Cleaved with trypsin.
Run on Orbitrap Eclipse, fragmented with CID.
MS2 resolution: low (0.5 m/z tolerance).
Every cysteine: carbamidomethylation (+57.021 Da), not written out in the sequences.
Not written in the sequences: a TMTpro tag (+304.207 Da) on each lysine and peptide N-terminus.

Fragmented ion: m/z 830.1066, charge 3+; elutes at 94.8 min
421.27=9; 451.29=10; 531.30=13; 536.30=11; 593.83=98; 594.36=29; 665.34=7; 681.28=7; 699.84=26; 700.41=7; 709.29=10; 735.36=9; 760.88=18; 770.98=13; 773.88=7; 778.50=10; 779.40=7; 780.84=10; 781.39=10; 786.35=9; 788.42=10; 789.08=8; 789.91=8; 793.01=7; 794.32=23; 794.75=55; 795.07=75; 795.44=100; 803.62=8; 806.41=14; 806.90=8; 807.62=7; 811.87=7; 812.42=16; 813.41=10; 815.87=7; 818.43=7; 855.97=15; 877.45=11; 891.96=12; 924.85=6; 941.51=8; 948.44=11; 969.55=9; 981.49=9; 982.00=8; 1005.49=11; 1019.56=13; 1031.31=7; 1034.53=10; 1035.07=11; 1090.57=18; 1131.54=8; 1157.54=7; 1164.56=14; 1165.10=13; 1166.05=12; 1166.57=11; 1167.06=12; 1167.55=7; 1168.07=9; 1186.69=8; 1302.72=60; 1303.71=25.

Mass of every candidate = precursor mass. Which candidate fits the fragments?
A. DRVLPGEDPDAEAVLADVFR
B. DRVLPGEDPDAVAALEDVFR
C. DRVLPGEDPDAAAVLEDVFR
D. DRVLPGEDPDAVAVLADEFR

C.

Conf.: 99%
Fragment assignments: 421.27 y3, 536.30 y4, 593.83 b8^2+, 665.34 y5, 699.84 b10^2+, 709.29 y13^2+, 735.36 b11^2+, 770.98 b12^2+, 773.88 y14^2+, 778.50 y6, 788.42 b4, 806.41 b13^2+, 855.97 b14^2+, 877.45 y7, 948.44 y8, 1019.56 y9, 1034.53 b17^2+, 1090.57 y10, 1157.54 b19^2+, 1186.69 b8, 1302.72 y12, 1303.71 y12 isotope